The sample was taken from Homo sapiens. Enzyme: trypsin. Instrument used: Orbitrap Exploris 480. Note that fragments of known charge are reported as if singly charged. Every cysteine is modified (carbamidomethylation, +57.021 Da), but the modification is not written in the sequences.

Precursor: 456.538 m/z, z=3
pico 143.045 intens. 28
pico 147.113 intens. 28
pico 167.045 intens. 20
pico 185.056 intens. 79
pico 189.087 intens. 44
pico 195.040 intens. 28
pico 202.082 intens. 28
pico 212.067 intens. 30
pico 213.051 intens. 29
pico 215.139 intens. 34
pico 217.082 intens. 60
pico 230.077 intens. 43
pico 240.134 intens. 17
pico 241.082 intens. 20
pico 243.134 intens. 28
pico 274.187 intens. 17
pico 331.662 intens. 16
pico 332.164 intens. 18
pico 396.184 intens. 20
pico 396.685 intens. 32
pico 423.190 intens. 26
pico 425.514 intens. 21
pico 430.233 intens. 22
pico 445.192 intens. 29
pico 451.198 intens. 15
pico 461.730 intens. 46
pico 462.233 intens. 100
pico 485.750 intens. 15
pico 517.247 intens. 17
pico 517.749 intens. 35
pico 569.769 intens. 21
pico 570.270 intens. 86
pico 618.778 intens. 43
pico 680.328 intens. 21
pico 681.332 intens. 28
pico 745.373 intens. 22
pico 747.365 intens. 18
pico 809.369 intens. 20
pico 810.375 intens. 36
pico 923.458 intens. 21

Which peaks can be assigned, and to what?
| m/z | ion |
|---|---|
| 147.113 | y1 +K |
| 423.190 | y3 +M[Oxidation]E |
| 680.328 | y5 +EK |
| 809.369 | y6 +E |
| 461.730 | y7 2+ +L |
| 569.769 | y9 2+ +SE |
| 230.077 | b2 +DN |
| 331.662 | y5-H2O 2+ |
| 745.373 | y6-CH4SO |
| 396.184 | y6-H2O 2+ |
| 517.247 | y8-H2O 2+ |
| 212.067 | b2-H2O |
| 213.051 | b2-NH3 |
| 202.082 | a2 |

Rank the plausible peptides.
DNSELEEKM[Oxidation]EK (high)

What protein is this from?
DNA repair protein RAD50 (RAD50, Q92878), residues 285 to 295.